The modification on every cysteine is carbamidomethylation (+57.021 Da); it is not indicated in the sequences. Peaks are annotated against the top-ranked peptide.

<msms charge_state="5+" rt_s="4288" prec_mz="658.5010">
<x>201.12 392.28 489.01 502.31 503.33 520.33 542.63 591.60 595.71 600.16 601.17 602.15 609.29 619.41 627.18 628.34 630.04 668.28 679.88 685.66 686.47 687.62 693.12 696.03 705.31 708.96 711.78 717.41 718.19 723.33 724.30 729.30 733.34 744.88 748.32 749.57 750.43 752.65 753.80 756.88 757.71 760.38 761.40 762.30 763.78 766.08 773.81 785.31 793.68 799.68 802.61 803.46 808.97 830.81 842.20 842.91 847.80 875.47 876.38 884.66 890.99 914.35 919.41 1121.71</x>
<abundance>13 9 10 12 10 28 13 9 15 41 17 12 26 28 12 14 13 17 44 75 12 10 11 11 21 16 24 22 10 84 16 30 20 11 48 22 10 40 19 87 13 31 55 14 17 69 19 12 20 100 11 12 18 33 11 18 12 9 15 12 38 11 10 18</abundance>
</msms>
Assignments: 392.28 [y(4)], 520.33 [y(5)], 619.41 [y(6)], 748.32 [y(7)], 876.38 [y(8)], 711.78 [y(14)²⁺], 685.66 [y(19)³⁺], 766.08 [y(21)³⁺], 799.68 [y(22)³⁺], 842.91 [y(23)³⁺], 600.16 [b(5)], 502.31 [y(5)-H2O], 201.12 [a(2) or y(2)-NH3], 601.17 [b(5) M+1]
Likeliest peptide: DIENQYETQITQIEHEVSSSGQEVQSSAK with an aluminium ion in place of three protons (+23.958 Da); the site is not settled [tentative, 40%]; alternatively something unlisted [tentative, 60%]

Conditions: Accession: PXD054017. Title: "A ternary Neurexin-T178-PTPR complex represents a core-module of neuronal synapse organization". Species listed for the study: Mus musculus and Rattus norvegicus. Sample conditions: material: brain membrane fraction; genotype: HA-CBLN1 knock-in; treatment: affinity purification with anti-HA-CBLN1; method: Orbitrap Elite, CID top10. Digestion protease: trypsin. Fragment m/z values are accurate only to about 0.5.